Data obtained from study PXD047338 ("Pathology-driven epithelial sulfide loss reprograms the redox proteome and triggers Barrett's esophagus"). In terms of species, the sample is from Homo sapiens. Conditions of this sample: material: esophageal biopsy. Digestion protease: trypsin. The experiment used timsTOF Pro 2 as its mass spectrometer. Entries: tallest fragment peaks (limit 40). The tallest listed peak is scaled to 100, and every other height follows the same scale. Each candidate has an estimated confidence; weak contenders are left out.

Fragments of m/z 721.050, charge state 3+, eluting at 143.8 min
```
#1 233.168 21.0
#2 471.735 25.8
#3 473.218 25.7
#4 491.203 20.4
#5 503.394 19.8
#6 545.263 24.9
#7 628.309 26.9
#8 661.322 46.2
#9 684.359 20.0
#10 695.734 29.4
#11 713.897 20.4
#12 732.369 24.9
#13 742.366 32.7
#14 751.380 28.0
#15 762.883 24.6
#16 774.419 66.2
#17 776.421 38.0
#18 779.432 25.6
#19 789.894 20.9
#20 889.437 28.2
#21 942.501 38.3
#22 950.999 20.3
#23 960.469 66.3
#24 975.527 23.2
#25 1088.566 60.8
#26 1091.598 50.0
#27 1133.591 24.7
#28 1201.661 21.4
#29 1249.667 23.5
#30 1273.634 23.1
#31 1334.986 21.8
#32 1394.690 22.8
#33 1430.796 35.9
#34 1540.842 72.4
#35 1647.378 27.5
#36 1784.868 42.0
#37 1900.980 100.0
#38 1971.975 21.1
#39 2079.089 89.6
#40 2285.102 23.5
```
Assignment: M[Oxidation]LTELEK[Formyl]ALNSIIDVYHK 30%; or M[Oxidation]LT[Formyl]ELEKALNSIIDVYHK 10%
Neutral mass: 2160.128 Da
Interpreted peaks, taking the likeliest candidate: 661.322 is y(5) | 774.419 is y(6) | 1088.566 is y(9) | 1201.661 is y(10) | 779.432 is y(13) 2+ | 1900.980 is y(16) | 950.999 is y(16) 2+ | 889.437 is b(7) | 960.469 is b(8) | 942.501 is y(16)-NH3 2+ | 471.735 is b(8)-H2O 2+